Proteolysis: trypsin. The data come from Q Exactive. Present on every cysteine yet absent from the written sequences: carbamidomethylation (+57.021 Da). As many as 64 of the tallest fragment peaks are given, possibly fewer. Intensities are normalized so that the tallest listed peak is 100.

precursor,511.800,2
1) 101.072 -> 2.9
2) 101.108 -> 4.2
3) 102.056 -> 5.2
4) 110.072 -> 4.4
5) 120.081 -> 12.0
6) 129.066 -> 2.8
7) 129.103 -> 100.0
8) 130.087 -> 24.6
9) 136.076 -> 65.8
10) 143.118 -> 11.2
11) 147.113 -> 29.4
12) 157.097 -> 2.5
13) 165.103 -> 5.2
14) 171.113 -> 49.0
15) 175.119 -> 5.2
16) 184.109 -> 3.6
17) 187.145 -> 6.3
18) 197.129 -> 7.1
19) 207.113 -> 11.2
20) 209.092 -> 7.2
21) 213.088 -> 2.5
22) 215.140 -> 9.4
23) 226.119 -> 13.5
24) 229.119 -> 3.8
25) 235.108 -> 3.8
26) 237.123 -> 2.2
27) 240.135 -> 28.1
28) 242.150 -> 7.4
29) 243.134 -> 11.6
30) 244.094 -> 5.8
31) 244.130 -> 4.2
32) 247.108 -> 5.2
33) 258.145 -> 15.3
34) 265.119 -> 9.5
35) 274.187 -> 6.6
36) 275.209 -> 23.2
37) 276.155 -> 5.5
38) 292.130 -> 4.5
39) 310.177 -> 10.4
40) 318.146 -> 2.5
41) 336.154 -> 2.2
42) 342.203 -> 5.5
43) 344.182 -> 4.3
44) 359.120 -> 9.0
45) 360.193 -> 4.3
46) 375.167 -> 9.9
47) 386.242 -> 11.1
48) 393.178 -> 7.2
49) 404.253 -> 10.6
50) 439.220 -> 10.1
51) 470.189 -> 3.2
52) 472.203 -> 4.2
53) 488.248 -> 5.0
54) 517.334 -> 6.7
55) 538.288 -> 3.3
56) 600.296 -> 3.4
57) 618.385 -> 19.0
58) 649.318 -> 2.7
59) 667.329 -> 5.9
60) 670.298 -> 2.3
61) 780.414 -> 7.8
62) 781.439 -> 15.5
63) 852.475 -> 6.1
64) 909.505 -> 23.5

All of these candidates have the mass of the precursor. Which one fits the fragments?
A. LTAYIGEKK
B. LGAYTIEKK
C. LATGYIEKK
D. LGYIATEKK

The peptide is LGAYTIEKK (B). Series b and y, matched ions: 5 for A, 10 for B, 5 for C and 6 for D.

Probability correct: 0.99
Peak annotations:
101.07,internal-GA-CO
101.11,imm(K)
102.06,imm(E)
129.07,internal-GA
129.10,y1-H2O
130.09,y1-NH3
136.08,imm(Y)
143.12,a2
147.11,y1
171.11,b2
187.15,internal-TI-CO
197.13,internal-TI-H2O
207.11,internal-AY-CO
215.14,internal-TI
235.11,internal-AY
237.12,internal-YT-CO
240.14,internal-EK-H2O
242.15,b3
243.13,internal-IE
247.11,internal-YT-H2O
258.15,internal-EK
265.12,internal-YT
275.21,y2
292.13,internal-GAY
318.15,internal-AYT-H2O
336.15,internal-AYT
344.18,internal-TIE
386.24,y3-H2O
393.18,internal-GAYT
404.25,y3
488.25,b5-H2O
517.33,y4
618.39,y5
781.44,y6
852.48,y7
909.51,y8